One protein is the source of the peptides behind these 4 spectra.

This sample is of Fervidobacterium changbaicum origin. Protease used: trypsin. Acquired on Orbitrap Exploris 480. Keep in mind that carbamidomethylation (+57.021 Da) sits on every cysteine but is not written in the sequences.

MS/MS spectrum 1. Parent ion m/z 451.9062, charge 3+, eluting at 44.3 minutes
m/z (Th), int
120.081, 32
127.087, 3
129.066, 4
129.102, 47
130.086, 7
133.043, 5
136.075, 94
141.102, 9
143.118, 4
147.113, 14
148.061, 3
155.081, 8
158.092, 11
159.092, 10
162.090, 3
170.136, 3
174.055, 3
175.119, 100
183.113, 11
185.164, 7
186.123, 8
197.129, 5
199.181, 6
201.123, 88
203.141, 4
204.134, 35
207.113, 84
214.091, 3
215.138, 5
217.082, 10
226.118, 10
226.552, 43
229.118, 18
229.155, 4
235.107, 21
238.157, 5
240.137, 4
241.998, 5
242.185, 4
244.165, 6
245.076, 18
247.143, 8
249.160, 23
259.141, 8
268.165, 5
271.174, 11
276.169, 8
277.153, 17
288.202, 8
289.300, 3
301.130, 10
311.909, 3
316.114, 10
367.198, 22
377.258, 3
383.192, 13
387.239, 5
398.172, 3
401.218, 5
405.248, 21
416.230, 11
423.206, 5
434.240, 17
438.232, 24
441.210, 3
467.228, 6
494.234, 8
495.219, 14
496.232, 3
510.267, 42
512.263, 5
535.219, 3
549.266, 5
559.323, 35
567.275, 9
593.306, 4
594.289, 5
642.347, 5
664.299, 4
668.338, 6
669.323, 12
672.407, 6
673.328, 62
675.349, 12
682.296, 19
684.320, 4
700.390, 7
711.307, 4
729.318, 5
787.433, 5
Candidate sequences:
  KLYPGLDEAYGK (99%)
Fragment assignments: 136.075 (immonium Y); 129.102 (y1-18); 559.323 (b5); 204.134 (y2); 438.232 (y4); 367.198 (y3); 405.248 (b3); 682.296 (y6); 147.113 (y1); 383.192 (internal PGLD); 316.114 (internal DEA); 567.275 (y5); 186.123 (y2-18); 130.086 (y1-17); 672.407 (b6); 268.165 (internal PGL); 387.239 (b3-18); 549.266 (y5-18); 787.433 (b7); 242.185 (b2); 664.299 (y6-18); 377.258 (a3)

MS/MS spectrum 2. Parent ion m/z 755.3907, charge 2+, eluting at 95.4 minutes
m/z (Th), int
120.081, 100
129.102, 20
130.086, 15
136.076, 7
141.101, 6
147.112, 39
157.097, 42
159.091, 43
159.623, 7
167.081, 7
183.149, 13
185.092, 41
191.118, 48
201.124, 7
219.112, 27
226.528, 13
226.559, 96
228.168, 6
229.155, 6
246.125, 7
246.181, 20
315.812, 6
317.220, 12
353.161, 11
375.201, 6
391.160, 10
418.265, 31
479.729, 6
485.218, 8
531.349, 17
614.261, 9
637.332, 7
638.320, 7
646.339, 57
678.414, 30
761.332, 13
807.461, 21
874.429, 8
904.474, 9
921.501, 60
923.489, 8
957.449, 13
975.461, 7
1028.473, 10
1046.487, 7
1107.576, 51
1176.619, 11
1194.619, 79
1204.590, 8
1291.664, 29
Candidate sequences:
  FAPSWNEFLTAVK (99%)
Fragment assignments: 120.081 (immonium F); 1194.619 (y10); 921.501 (y8); 646.339 (y11^2); 1107.576 (y9); 191.118 (a2); 159.091 (immonium W); 157.097 (internal PS-28); 185.092 (internal PS); 147.112 (y1); 418.265 (y4); 678.414 (y6); 1291.664 (y11); 219.112 (b2); 807.461 (y7); 129.102 (y1-18); 246.181 (y2); 531.349 (y5); 130.086 (y1-17); 317.220 (y3); 391.160 (internal NEF); 904.474 (y8-17); 637.332 (y11-18^2); 167.081 (internal PS-18); 229.155 (y2-17)

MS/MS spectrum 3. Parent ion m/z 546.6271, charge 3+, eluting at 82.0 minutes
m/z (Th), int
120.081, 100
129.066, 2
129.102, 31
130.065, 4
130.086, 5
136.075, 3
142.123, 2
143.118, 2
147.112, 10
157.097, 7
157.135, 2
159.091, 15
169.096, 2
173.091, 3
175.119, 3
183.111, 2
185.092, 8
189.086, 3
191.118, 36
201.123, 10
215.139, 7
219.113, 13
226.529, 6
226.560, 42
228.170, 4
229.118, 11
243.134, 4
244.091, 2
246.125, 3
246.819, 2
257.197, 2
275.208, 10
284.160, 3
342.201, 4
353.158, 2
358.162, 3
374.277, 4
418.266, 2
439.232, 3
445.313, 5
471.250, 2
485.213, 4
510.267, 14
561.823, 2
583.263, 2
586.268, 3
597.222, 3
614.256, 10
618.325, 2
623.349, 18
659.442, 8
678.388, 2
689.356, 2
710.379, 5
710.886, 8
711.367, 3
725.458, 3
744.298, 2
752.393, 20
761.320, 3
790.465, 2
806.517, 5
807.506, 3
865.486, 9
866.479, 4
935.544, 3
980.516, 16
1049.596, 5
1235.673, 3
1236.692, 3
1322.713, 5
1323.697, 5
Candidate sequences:
  FAPSWNEFLTAVKK (99%)
Fragment assignments: 120.081 (immonium F); 191.118 (a2); 129.102 (y1-18); 159.091 (immonium W); 219.113 (b2); 614.256 (internal PSWNE); 147.112 (y1); 275.208 (y2); 185.092 (internal PS); 659.442 (y6); 710.886 (y12^2+i); 157.097 (internal PS-28); 215.139 (internal LT); 130.086 (y1-17); 806.517 (y7); 1049.596 (y9); 710.379 (y12^2); 445.313 (y4); 1322.713 (y11); 485.213 (internal PSWN); 374.277 (y3); 228.170 (internal VK); 935.544 (y8); 761.320 (internal PSWNEF); 173.091 (internal TA); 1235.673 (y10); 169.096 (internal AP); 257.197 (y2-18); 244.091 (internal NE)

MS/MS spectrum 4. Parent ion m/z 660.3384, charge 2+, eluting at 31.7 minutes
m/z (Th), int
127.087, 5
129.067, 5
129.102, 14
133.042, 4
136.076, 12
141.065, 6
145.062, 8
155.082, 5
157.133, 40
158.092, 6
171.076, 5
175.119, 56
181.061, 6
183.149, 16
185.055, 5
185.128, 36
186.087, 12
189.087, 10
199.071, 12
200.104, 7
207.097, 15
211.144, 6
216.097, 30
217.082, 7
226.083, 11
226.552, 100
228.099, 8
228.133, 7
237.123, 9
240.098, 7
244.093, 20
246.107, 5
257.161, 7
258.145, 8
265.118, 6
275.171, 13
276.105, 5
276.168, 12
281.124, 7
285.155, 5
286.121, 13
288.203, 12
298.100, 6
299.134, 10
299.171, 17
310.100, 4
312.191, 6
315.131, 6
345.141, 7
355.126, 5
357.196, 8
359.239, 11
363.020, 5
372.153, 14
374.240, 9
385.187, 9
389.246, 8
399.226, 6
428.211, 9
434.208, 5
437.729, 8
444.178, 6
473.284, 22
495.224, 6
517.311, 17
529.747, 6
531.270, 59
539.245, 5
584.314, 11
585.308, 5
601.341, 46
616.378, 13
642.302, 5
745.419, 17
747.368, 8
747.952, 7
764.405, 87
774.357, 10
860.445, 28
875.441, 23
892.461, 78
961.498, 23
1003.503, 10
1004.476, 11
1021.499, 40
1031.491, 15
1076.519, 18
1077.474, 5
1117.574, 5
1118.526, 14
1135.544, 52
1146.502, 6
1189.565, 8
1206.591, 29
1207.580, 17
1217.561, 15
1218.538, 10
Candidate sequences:
  IANEQYQNAIR (99%)
Fragment assignments: 764.405 (y6); 892.461 (y7); 175.119 (y1); 1135.544 (y9); 601.341 (y5); 157.133 (a2); 1021.499 (y8); 185.128 (b2); 216.097 (internal NE-28); 1206.591 (y10); 875.441 (y7-17); 473.284 (y4); 244.093 (internal NE); 299.171 (b3); 1118.526 (y9-17); 372.153 (internal NEQ); 186.087 (internal AN); 288.203 (y2); 136.076 (immonium Y); 584.314 (y5-17); 359.239 (y3); 226.083 (internal NE-18); 1004.476 (y8-17); 1003.503 (y8-18); 428.211 (b4); 1189.565 (y10-17); 747.368 (y6-17); 158.092 (y1-17); 315.131 (internal ANE); 539.245 (b5-17)
Likely co-fragmented peptide: SGTDTDEVQLTR (2+), giving 145.062 (b2); 246.107 (b3); 276.168 (y2); 517.311 (y4); 616.378 (y5); 745.419 (y6); 860.445 (y7); 961.498 (y8); 1076.519 (y9)

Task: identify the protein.
ABC transporter substrate-binding protein (CBS1_01965, A0ABX5QQA2).

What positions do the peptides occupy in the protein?
FAPSWNEFLTAVK (150-162), FAPSWNEFLTAVKK (150-163), KLYPGLDEAYGK (346-357), IANEQYQNAIR (417-427).

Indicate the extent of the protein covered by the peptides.
37/434 residues (9%).